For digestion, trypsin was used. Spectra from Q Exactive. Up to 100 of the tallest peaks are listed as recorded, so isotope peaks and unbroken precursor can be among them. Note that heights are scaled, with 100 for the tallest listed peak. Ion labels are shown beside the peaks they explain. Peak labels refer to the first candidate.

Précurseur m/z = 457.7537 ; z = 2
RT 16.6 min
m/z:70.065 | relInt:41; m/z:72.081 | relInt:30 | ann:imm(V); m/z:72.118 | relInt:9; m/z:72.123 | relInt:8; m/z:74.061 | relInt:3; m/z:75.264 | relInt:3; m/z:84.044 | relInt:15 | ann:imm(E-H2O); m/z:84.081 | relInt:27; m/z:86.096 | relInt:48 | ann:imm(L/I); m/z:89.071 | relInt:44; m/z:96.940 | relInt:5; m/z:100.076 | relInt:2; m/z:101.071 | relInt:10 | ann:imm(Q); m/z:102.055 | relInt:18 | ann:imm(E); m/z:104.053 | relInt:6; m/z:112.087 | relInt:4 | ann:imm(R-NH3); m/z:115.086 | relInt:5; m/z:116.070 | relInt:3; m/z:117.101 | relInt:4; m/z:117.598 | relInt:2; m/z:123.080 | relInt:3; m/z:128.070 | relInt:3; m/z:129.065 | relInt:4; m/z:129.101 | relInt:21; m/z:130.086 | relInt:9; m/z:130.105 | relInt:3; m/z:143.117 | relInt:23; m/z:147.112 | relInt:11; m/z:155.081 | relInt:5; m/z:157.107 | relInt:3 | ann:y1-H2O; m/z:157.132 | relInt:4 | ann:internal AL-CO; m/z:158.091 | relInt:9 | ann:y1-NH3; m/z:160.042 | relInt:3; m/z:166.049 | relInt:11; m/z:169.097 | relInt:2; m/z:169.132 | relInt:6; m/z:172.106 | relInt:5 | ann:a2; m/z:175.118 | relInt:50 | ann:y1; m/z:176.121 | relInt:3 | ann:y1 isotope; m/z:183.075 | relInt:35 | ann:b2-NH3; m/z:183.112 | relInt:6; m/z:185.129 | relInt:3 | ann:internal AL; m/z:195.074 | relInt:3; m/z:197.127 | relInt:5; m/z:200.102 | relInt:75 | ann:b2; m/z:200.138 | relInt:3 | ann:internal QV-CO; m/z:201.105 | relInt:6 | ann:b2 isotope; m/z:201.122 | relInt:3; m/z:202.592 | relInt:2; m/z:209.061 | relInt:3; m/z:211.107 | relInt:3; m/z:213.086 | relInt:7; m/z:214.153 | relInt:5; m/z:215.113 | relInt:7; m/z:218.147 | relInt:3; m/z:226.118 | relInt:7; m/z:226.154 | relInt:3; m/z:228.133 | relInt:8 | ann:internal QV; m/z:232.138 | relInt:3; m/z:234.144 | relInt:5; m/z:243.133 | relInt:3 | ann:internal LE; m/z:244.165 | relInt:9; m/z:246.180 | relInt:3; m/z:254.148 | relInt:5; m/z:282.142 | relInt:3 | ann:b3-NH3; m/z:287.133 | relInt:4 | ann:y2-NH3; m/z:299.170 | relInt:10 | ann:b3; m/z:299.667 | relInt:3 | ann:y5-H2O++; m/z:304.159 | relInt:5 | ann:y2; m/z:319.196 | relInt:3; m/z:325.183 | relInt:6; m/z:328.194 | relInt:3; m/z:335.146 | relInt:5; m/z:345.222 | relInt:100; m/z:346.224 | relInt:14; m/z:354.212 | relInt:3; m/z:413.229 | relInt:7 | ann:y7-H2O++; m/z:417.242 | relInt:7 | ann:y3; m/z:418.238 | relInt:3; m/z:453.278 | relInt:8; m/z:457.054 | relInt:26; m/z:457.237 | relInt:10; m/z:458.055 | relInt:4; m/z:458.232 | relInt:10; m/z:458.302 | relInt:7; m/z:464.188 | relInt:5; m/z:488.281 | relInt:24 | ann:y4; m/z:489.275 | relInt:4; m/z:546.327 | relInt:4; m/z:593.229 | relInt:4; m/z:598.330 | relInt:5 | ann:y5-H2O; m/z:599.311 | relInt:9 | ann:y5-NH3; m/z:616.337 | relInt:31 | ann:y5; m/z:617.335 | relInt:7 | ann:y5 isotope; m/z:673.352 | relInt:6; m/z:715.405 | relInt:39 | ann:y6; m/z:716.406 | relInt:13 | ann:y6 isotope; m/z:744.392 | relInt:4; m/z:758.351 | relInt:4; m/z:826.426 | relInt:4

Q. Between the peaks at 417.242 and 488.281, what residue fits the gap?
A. The interval measures 71.039 and matches alanine (A), residue mass 71.037.

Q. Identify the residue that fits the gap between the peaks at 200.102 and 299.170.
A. Spacing 99.068 -> valine (V), residue mass 99.068.

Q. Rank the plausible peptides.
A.
#1 AQVQALER, very high

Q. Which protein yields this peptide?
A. Hydrogenase nickel incorporation protein (hypB, A0A088ND36), residues 247 to 254.